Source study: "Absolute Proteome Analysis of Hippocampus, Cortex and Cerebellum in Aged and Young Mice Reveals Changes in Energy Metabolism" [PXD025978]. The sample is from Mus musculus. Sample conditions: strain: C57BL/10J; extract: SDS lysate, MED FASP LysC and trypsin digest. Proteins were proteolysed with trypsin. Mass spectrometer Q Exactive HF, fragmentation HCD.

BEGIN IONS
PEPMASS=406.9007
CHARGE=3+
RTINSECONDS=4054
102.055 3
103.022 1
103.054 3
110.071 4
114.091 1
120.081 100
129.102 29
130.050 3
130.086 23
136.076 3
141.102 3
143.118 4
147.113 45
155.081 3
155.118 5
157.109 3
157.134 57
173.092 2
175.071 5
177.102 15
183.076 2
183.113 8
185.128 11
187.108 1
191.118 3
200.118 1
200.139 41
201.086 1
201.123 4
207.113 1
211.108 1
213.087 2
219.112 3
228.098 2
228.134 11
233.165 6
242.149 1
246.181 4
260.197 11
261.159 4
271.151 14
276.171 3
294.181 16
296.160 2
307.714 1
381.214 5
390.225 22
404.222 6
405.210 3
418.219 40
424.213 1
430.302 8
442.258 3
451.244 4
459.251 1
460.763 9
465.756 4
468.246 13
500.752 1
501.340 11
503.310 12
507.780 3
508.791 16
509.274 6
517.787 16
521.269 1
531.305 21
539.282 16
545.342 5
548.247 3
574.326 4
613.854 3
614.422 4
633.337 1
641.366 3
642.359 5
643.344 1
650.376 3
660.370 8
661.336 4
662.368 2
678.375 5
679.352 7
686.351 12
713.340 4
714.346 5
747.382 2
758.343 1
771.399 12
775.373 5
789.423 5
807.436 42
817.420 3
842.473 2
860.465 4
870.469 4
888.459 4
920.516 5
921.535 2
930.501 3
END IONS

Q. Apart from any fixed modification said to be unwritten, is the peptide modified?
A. None.

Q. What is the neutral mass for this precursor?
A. Take the m/z, subtract 1.00728, multiply what remains by 3, and you get 1217.680 Da.

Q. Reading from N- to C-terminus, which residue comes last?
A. Lysine, symbol K.

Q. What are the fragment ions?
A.
| m/z | ion |
|---|---|
| 147.113 | y1 |
| 260.197 | y2 |
| 545.342 | y4 |
| 660.370 | y5 |
| 807.436 | y6 |
| 404.222 | y6^2 |
| 920.516 | y7 |
| 460.763 | y7^2 |
| 517.787 | y8^2 |
| 574.326 | y9^2 |
| 185.128 | b2 |
| 129.102 | y1-H2O |
| 130.086 | y1-NH3 |
| 642.359 | y5-H2O |
| 643.344 | y5-NH3 |
| 789.423 | y6-H2O |
| 509.274 | y8-NH3^2 |
| 157.134 | a2 |
| 200.139 | int. LN-CO |
| 228.134 | int. LN |
| 233.165 | int. IF-CO |
| 261.159 | int. IF |
| 548.247 | int. FDRE |
| 102.055 | imm E |
| 120.081 | imm F |

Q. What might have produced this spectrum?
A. ALNIFDRELK (99%)
Likely also present: RNFLFASSFK (3+, m/z 406.22): b2 271.151, y2 294.181, y3 381.214, b3 418.219, y4 468.246, b4 531.305, y5 539.282, b5 678.375, y6 686.351